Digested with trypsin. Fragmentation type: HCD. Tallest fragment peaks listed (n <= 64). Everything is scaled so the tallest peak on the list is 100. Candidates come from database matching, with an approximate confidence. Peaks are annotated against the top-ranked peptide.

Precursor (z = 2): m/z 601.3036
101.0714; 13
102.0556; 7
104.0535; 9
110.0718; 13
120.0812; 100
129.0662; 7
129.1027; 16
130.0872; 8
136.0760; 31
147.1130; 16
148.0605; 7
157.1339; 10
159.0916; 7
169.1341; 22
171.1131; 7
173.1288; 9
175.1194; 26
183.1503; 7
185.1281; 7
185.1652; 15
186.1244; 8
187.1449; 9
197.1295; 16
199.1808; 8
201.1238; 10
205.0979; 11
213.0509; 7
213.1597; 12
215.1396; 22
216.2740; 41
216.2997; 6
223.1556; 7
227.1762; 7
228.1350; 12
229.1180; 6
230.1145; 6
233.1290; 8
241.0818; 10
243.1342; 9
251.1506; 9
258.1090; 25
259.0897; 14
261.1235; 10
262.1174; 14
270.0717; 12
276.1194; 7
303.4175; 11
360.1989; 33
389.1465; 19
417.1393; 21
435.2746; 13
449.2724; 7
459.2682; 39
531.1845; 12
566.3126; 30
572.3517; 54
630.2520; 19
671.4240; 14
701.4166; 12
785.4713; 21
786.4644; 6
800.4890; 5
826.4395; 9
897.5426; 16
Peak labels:
175.1194: y1
360.1989: y3
459.2682: y4
572.3517: y5
671.4240: y6
785.4713: y7
213.0509: b2
270.0717: b3
417.1393: b4
531.1845: b5
630.2520: b6
389.1465: a4
101.0714: Imm-Q
120.0812: Imm-F
Suggested sequence: DN[Ammonia-loss]GFNVIVGQR [70%] / something unlisted [30%]
Precursor neutral mass: 1200.593 Da